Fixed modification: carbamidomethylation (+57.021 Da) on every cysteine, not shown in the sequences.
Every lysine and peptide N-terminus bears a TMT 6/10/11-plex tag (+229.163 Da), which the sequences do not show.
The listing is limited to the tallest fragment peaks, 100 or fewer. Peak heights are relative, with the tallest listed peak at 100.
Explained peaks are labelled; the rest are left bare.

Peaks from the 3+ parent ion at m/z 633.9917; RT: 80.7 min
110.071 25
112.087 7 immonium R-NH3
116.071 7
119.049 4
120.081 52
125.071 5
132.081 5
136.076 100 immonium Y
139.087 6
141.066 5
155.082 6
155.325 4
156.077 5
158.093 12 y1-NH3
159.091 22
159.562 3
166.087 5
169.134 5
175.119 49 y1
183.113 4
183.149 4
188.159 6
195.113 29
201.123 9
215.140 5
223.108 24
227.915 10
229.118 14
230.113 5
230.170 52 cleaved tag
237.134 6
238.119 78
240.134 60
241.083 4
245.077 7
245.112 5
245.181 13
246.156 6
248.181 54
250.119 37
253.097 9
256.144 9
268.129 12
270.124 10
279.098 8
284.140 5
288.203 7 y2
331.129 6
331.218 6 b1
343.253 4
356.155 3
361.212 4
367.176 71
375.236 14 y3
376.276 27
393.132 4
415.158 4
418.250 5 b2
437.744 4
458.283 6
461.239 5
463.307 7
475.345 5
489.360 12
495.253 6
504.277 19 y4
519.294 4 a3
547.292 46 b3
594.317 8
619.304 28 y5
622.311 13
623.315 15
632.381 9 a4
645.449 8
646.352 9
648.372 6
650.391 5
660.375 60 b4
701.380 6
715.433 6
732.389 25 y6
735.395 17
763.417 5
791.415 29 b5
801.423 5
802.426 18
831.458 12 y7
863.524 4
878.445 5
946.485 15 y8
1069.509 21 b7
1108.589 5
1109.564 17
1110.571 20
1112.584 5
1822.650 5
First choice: TSELMYDVLDESLR (confidence 99%)
Chemical formula: C79[13C]4H135N18[15N]O29S | Theoretical neutral mass: 1898.9498 Da | Intensity explained: 36% | From protein: AP-4 complex subunit epsilon-1 (AP4E1, Q9UPM8) | Residues: 291-304 | Taxon: Homo sapiens | Measured neutral mass: 1898.953 Da | Order taken from the database: none

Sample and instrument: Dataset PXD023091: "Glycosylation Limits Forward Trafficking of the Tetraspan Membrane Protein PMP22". The sample was sourced from Homo sapiens. The study asks how N-glycosylation and ER quality control factors limit plasma membrane trafficking of PMP22 and its Charcot-Marie-Tooth disease variants. Myc-tagged wild type, glycosylation-deficient N41Q and unstable L16P PMP22 were expressed in HEK293 cells and co-immunoprecipitated with anti-myc beads; interacting proteins were quantified by TMT 6-plex against mock (untagged) controls. The sample: strain: HEK293; material: cell lysate; treatment: anti-myc co-immunoprecipitation (PMP22 bait); extract: anti-myc immunoprecipitate; method: TMT 6-plex, MudPIT LC-MS/MS. The enzyme used for digestion was trypsin. Fragmentation method: HCD.